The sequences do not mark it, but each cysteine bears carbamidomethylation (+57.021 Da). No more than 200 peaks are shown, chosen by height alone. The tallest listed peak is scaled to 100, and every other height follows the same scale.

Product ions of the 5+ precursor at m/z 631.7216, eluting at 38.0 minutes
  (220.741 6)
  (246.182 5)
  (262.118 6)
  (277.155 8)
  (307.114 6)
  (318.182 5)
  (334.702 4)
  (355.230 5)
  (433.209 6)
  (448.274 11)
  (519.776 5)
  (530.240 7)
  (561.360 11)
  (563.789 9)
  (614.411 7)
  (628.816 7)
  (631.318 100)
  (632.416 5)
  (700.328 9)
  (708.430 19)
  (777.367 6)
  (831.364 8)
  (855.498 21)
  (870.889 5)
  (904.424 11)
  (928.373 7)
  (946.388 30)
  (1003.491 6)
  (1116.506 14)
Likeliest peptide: LKHYGPGWVSMANAGKDTNGSQFFITTVK - 90%
Chemical formula: C143H216N38O41S; Monoisotopic mass: 3153.5706 Da; Precursor error: +0.3 ppm; Intensity explained: 24%; Order not shown by the fragments: L1-V9, S10-M11, A12-Q22
Assigned peaks:
y2	246.182
y4	448.274
b9 2+	519.776
y5	561.360
b11 2+	628.816
y6	708.430
y7	855.498
b28 3+	1003.491

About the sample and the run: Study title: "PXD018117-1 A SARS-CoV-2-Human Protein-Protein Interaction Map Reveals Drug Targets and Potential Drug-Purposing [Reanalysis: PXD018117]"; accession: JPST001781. The digest was prepared with trypsin. Analysis was carried out on Q Exactive Plus.